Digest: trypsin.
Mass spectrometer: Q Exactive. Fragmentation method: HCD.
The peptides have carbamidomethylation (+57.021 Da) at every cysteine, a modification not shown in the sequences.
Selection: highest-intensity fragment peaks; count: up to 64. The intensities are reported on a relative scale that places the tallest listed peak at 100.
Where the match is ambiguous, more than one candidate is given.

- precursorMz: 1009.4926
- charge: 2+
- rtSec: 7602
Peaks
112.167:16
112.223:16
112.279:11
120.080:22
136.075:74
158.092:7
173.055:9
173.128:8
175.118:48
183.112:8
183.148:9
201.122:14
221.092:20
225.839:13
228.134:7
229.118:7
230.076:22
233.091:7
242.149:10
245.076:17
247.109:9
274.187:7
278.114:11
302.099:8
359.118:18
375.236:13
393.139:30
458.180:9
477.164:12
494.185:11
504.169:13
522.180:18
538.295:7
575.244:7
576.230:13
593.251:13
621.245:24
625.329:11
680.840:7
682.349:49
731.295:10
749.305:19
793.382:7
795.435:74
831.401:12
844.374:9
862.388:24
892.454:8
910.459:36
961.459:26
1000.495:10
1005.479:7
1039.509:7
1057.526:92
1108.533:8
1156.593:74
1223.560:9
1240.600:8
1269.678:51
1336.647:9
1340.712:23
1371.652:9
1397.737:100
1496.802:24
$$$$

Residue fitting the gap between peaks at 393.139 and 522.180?
The step is 129.041; glutamate (E) has residue mass 129.043 and matches it.

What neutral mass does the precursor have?
With 1.00728 as the proton mass, (m/z − 1.00728) × 2 = 2016.971 Da.

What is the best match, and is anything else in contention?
{"YGGDEVGALVFDIGSYTVR": "99%"}

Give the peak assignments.
120.080: F immonium | 136.075: Y immonium | 158.092: y1-NH3 | 173.055: internal GD | 173.128: internal TV-CO | 175.118: y1 | 183.112: internal TV-H2O | 201.122: internal TV | 221.092: b2 | 228.134: internal VGA | 229.118: internal EV | 230.076: internal GGD | 242.149: internal GAL | 245.076: internal DE | 274.187: y2 | 278.114: b3 | 302.099: internal GDE | 359.118: internal GGDE | 375.236: y3 | 393.139: b4 | 494.185: a5 | 504.169: b5-H2O | 522.180: b5 | 538.295: y4 | 593.251: a6 | 621.245: b6 | 625.329: y5 | 682.349: y6 | 731.295: b8-H2O | 749.305: b8 | 795.435: y7 | 844.374: b9-H2O | 862.388: b9 | 892.454: y8-H2O | 910.459: y8 | 961.459: b10 | 1000.495: precursor-H2O^2 | 1039.509: y9-H2O | 1057.526: y9 | 1108.533: b11 | 1156.593: y10 | 1223.560: b12 | 1269.678: y11 | 1336.647: b13 | 1340.712: y12 | 1397.737: y13 | 1496.802: y14